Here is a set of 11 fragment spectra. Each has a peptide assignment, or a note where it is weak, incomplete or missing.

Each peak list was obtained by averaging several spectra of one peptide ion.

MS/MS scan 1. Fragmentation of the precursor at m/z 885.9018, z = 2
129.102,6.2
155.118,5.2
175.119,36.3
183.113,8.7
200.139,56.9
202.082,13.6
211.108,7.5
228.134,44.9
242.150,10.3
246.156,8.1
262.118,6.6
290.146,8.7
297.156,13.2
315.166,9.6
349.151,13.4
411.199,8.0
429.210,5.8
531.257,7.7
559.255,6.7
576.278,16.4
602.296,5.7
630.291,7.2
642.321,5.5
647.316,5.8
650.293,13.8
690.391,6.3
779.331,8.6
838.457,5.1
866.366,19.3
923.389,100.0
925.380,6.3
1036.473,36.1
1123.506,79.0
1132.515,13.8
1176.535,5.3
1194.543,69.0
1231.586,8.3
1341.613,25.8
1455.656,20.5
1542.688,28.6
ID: NLSN(+0.98)FASLGSEC(+57.02)TVDR
How sure: 98%
Peaks accounted for:
175.119 → y1+
200.139 → a2+
211.108 → b2-NH3+
228.134 → b2+
290.146 → y2+
297.156 → b3-H2O+
315.166 → b3+
559.255 → b5-H2O+
630.291 → b6-H2O+
650.293 → y5+
779.331 → y6+
866.366 → y7+
923.389 → y8+
1036.473 → y9+
1123.506 → y10+
1176.535 → y11-H2O+
1194.543 → y11+
1341.613 → y12+

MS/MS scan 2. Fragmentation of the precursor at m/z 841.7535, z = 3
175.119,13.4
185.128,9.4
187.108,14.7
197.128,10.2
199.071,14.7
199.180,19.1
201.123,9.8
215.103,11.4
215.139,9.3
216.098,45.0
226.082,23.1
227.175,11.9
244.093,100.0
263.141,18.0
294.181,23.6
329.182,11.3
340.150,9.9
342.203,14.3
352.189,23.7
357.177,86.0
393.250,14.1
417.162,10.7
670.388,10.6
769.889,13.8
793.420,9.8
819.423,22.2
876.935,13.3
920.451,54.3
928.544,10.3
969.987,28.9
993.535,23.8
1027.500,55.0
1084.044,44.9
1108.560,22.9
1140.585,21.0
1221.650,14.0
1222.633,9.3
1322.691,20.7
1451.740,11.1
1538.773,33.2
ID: NELLDVSDVSETIN(+0.98)SIREDVFK
How sure: 99%
Peaks accounted for:
187.108 → VS internal
197.128 → y3++
199.180 → LL-CO internal
201.123 → SI internal
215.103 → DV internal
215.139 → TI internal
216.098 → a2+
226.082 → b2-H2O+
227.175 → LL internal
244.093 → b2+
294.181 → y2+
329.182 → a3+
340.150 → b3-NH3+
342.203 → LLD internal
357.177 → b3+
393.250 → y3+
417.162 → DVSD internal
769.889 → y13++
793.420 → y6+
819.423 → y14++
876.935 → y15++
920.451 → y16++
969.987 → y17++
993.535 → y8+
1027.500 → y18++
1084.044 → y19++
1108.560 → y9+
1140.585 → y20++
1221.650 → y10+
1322.691 → y11+
1451.740 → y12+
1538.773 → y13+

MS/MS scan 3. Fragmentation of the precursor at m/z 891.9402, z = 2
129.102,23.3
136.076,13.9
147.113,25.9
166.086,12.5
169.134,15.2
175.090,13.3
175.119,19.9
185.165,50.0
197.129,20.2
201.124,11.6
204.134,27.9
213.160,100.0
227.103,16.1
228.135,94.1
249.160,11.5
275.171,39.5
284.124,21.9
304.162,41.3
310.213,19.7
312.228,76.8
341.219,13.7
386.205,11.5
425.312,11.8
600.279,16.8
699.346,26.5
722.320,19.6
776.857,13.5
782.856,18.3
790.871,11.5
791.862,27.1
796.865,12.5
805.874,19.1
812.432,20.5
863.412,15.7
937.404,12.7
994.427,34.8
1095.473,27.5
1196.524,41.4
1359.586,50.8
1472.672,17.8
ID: N(+0.98)YHIAVLPGDGIGPEVM
How sure: 60%
Peaks accounted for:
136.076 → imm Y
600.279 → b5+
699.346 → b6+
812.432 → b7+

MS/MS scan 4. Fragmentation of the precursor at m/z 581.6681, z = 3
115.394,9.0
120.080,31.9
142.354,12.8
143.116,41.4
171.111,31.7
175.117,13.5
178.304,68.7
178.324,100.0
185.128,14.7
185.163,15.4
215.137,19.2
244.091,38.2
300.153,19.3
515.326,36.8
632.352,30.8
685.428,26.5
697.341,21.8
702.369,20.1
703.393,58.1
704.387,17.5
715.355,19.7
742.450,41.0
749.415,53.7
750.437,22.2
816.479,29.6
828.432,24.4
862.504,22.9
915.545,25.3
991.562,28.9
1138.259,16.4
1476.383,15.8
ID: N(+0.98)QLGSTIIVLATVVEGK
How sure: 90%
Peaks accounted for:
244.091 → b2+
632.352 → y6+
697.341 → b7-H2O+
703.393 → y7+
704.387 → y7+ M+1
715.355 → b7+
750.437 → y15++
816.479 → y8+
828.432 → b8+
915.545 → y9+

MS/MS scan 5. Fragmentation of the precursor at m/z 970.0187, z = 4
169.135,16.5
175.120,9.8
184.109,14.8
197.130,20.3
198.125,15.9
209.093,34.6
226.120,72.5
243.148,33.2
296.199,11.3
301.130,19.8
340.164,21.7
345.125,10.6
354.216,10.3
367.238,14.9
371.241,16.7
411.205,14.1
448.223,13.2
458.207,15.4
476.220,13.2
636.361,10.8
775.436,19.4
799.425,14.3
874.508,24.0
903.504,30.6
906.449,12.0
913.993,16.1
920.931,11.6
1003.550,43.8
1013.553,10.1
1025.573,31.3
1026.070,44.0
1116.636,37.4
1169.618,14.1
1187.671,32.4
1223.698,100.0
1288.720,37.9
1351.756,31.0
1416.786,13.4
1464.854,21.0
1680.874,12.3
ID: NKKPVVALESTIISHGMPFPQN(+0.98)AQTAIEVEETIRK
How sure: 85%
Peaks accounted for:
169.135 → PV-CO internal
197.130 → PV internal
226.120 → b2-NH3+
243.148 → b2+
296.199 → PVV internal
354.216 → b3-NH3+
367.238 → PVVA internal
371.241 → b3+
775.436 → y6+
874.508 → y7+
903.504 → b17++
1003.550 → y8+
1025.573 → b19++
1026.070 → b19++ M+1
1116.636 → y9+
1169.618 → y32+++
1187.671 → y10+
1288.720 → y11+
1416.786 → y12+
1680.874 → b31++

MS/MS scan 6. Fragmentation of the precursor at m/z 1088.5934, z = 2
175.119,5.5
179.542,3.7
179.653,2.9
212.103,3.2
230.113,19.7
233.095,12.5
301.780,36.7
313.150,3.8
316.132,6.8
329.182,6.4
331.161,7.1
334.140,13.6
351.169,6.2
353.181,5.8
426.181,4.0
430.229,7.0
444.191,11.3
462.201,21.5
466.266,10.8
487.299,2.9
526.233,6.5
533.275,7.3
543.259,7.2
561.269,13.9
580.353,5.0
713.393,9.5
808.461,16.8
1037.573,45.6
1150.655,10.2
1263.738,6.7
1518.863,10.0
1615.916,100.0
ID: MTTQVPPSALLPLNPEQLAR
How sure: 99%
Peaks accounted for:
175.119 → y1+
212.103 → NP internal
230.113 → TQ internal
233.095 → b2+
313.150 → TTQ-H2O internal
316.132 → b3-H2O+
329.182 → TQV internal
331.161 → TTQ internal
334.140 → b3+
353.181 → PPSA internal
430.229 → TTQV internal
444.191 → b4-H2O+
462.201 → b4+
466.266 → PPSAL internal
487.299 → y4+
533.275 → a5+
543.259 → b5-H2O+
561.269 → b5+
713.393 → y6+
808.461 → y15++
1037.573 → y9+
1150.655 → y10+
1263.738 → y11+
1518.863 → y14+
1615.916 → y15+

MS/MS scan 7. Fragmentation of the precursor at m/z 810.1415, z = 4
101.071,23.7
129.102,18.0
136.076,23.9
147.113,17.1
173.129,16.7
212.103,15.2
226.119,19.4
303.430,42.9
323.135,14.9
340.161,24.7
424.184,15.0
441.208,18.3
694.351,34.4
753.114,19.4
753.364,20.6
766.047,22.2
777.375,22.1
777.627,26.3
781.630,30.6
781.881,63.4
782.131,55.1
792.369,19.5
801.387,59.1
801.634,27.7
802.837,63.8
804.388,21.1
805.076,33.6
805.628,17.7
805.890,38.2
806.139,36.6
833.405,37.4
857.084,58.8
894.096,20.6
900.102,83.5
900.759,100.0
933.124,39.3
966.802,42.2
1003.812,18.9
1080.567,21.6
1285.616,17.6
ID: NPQTVEASDSSNPMVDRSTIQRDAQLSYK
How sure: 90%
Peaks accounted for:
101.071 → imm Q
129.102 → y1-H2O+
136.076 → imm Y
147.113 → y1+
212.103 → b2+
323.135 → b3-NH3+
340.161 → b3+
424.184 → b4-NH3+
441.208 → b4+
766.047 → y20+++
781.630 → y28++++
781.881 → y28++++ M+1
782.131 → y28++++ M+2
804.388 → y21+++
805.890 → precursor-NH3++++
806.139 → precursor-NH3++++ M+1
833.405 → y22+++
857.084 → y23+++
900.102 → y24+++
933.124 → y25+++
966.802 → y26+++

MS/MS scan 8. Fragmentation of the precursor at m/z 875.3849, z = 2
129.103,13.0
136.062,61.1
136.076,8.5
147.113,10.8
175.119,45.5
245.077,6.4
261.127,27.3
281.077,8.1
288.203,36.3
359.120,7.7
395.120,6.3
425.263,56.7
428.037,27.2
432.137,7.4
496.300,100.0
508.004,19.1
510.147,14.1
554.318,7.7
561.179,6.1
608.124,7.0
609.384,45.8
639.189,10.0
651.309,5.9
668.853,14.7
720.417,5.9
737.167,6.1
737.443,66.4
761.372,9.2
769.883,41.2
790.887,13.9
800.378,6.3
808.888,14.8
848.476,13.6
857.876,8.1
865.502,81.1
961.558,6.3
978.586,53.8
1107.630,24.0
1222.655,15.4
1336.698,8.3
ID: MS(+79.97)DNDELQQIAHLR
How sure: 99%
Peaks accounted for:
175.119 → y1+
245.077 → DE internal
288.203 → y2+
359.120 → NDE internal
425.263 → y3+
496.300 → y4+
554.318 → y9++
609.384 → y5+
668.853 → y11++
720.417 → y6-NH3+
737.443 → y6+
848.476 → y7-NH3+
865.502 → y7+
961.558 → y8-NH3+
978.586 → y8+
1107.630 → y9+
1222.655 → y10+
1336.698 → y11+

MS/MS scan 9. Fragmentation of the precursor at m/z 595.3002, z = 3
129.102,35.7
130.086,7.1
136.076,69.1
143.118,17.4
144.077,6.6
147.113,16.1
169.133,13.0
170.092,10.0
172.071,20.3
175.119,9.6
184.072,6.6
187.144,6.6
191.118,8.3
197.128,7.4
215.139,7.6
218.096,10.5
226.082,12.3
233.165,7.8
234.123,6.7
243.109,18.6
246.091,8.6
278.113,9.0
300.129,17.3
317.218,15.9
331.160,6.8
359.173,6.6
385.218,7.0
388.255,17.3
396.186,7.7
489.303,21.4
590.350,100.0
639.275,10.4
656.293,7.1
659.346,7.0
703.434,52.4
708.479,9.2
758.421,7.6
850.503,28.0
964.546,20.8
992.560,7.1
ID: NGAGIEN(+0.98)YNFITTAGLK
How sure: 80%
Not ruled out: NGAGIENYN(+0.98)FITTAGLK - 20%
The doubt is over which residue is modified.
Peaks accounted for for the first candidate:
129.102 → y1-H2O+
130.086 → y1-NH3+
136.076 → imm Y
144.077 → a2+
147.113 → y1+
172.071 → b2+
187.144 → IT-CO internal
197.128 → IT-H2O internal
215.139 → IT internal
226.082 → b3-NH3+
243.109 → b3+
278.113 → YN internal
300.129 → b4+
317.218 → y3+
331.160 → TTAG internal
388.255 → y4+
396.186 → b5-NH3+
489.303 → y5+
590.350 → y6+
639.275 → b7-H2O+
703.434 → y7+
850.503 → y8+
964.546 → y9+

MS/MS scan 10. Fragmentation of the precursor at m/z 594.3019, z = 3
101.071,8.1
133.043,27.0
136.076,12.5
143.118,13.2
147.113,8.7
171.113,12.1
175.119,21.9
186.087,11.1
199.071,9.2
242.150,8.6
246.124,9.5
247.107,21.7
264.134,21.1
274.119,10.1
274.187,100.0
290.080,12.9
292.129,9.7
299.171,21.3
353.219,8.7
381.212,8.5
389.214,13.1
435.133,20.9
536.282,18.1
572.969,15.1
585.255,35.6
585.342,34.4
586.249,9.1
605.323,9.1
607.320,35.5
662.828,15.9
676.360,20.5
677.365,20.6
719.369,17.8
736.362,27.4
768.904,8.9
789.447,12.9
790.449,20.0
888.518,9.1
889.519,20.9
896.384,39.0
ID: M(+15.99)PVLGADREWNAIHR
How sure: 90%
Peaks accounted for:
175.119 → y1+
572.969 → precursor-CH4SO+++
662.828 → y11++
719.369 → y12++
768.904 → y13++

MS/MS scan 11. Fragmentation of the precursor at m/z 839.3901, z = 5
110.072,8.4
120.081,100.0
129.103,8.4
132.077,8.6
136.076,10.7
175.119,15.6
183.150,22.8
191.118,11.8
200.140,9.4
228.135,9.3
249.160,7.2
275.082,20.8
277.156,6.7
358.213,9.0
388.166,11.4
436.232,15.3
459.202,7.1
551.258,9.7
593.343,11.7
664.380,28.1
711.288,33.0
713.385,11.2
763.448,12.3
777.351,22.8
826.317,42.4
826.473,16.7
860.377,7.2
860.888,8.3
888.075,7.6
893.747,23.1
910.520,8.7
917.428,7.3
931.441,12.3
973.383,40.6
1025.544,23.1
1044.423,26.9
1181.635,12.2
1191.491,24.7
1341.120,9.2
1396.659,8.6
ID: NC(+57.02)LAYIHGHSAGGTNPSLVEAMHFNIPIFAFDC(+57.02)DFNR
How sure: 90%
Peaks accounted for:
110.072 → imm H
120.081 → imm F
136.076 → imm Y
175.119 → y1+
200.140 → NI-CO internal
228.135 → NI internal
249.160 → YI-CO internal
275.082 → b2+
277.156 → YI internal
358.213 → PIF internal
388.166 → b3+
436.232 → y3+
459.202 → b4+
551.258 → y4+
711.288 → y5+
777.351 → b15++
826.317 → y6+
860.888 → b17-NH3++
893.747 → b25+++
917.428 → b18-NH3++
931.441 → b26+++
973.383 → y7+
1044.423 → y8+
1191.491 → y9+
1396.659 → b26++

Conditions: This sample is of Escherichia coli origin. Which fragmentation method? HCD.